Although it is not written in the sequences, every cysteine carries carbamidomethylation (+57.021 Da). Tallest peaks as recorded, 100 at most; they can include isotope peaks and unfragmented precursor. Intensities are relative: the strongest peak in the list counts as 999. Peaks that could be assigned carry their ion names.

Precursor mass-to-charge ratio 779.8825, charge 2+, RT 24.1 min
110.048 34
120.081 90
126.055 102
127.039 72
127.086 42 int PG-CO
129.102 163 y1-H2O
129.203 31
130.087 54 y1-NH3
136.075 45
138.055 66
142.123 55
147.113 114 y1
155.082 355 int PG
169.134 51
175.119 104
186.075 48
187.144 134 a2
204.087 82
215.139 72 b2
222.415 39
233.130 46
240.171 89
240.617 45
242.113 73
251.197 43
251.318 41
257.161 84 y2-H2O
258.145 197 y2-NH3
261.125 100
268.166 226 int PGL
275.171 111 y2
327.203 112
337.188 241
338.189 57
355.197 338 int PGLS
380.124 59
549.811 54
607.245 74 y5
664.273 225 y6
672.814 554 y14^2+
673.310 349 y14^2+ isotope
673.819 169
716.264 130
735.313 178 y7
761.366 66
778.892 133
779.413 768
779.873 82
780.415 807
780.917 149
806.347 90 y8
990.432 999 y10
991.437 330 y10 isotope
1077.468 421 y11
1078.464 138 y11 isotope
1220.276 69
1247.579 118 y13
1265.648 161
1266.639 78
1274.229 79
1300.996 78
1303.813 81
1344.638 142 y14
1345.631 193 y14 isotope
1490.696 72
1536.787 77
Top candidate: LTPGLSPSAAGCGDQK (confident, 99%)
Formula: C64H107N19O24S
Monoisotopic mass: 1557.7457 Da
Precursor mass error: +3.0 ppm
Backbone bonds with an ion: 10 of 15
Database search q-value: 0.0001
Observed mass: 1557.750 Da
Stretches of unproven order: L1-T2, G4-L5, P7-S8, C12-D14

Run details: Digestion of the proteins employed trypsin. Fragmentation mode: HCD.